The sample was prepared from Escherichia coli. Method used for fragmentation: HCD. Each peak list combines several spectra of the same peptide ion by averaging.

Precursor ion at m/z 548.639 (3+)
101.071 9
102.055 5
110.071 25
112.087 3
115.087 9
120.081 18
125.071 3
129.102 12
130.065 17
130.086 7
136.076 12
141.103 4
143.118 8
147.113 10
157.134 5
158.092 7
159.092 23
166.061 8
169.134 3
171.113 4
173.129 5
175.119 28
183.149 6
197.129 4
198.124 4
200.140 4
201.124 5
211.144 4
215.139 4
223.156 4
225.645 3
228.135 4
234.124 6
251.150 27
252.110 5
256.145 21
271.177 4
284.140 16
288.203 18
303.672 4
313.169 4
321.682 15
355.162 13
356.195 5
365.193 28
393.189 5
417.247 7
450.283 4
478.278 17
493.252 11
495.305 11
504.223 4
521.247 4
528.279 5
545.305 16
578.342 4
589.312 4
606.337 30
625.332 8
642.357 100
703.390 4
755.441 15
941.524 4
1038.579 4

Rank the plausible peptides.
IHNLQPWLPQELR
Estimated confidence: 99%

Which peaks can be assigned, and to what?
101.071	Q immonium
102.055	E immonium
110.071	H immonium
112.087	R-NH3 immonium
158.092	y1-NH3
159.092	W immonium
175.119	y1
183.149	internal LP-CO
200.140	internal NL-CO
211.144	internal LP
223.156	a2
228.135	internal NL
251.150	b2
252.110	internal HN
256.145	internal PW-CO
271.177	y2-NH3
284.140	internal PW
288.203	y2
303.672	b5++
313.169	y5-NH3++
321.682	y5++
355.162	internal PQE
356.195	internal NLQ
365.193	b3
417.247	y3
450.283	a4
478.278	b4
493.252	internal HNLQ
528.279	y4-NH3
545.305	y4
578.342	a5
589.312	b5-NH3
606.337	b5
625.332	y5-NH3
642.357	y5
703.390	b6
755.441	y6
941.524	y7
1038.579	y8

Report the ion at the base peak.
The annotation at m/z 642.357 is y5, which stands for the last 5 residues (PQELR), charge 1+.

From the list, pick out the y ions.
y1, y2, y3, y4, y5, y6, y7 and y8.

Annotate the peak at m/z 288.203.
The peak at m/z 288.203 belongs to y2, i.e. the last 2 residues (LR), charge 1+.